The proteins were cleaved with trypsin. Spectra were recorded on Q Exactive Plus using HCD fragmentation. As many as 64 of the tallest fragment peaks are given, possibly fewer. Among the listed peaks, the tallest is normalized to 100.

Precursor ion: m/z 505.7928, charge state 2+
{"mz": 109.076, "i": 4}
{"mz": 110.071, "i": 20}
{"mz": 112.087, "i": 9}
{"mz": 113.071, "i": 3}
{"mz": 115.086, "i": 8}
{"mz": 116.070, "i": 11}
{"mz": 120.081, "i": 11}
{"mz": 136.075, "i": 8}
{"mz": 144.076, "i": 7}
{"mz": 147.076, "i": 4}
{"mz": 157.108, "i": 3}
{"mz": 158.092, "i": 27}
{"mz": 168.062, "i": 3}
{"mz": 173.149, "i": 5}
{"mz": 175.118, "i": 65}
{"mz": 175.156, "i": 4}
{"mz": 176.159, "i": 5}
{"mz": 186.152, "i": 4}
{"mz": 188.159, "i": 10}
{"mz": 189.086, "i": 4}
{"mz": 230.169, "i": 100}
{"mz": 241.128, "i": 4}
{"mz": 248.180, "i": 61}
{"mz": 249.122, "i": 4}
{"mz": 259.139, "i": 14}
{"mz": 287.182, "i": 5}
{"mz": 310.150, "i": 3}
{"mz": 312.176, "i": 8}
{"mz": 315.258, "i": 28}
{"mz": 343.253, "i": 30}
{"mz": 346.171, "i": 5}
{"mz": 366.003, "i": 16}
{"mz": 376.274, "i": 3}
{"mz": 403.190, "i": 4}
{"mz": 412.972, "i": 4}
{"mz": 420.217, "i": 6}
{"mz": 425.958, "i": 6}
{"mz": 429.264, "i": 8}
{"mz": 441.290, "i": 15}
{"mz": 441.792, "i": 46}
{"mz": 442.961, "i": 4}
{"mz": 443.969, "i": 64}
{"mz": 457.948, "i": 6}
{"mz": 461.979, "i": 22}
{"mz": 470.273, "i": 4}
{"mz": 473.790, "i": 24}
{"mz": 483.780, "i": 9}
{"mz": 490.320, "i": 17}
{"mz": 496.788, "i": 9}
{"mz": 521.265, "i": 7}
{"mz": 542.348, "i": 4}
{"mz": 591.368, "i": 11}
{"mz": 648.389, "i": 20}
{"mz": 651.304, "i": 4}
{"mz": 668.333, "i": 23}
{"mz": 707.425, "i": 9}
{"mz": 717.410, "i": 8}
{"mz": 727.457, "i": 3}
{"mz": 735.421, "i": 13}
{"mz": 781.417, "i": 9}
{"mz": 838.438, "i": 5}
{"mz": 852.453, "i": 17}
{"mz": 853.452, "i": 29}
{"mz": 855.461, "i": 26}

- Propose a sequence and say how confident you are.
  (tmt)-IFTGSTR
ID confidence: near certain

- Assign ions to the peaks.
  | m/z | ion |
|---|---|
| 230.17 | tag ion |
| 175.12 | y1 |
| 343.25 | b1 |
| 315.26 | a1 |
| 158.09 | y1-NH3 |
| 668.33 | y6 |
| 648.39 | b4 |
| 490.32 | b2 |
| 259.14 | y2-NH3 |
| 735.42 | b5 |
| 591.37 | b3 |
| 120.08 | Imm-F |
| 496.79 | precursor-H2O++ |
| 707.43 | a5 |
| 112.09 | Imm-R-NH3 |
| 717.41 | b5-H2O |
| 521.27 | y5 |
| 420.22 | y4 |
| 346.17 | y3-NH3 |
| 651.30 | y6-NH3 |
| 403.19 | y4-NH3 |
| 157.11 | y1-H2O |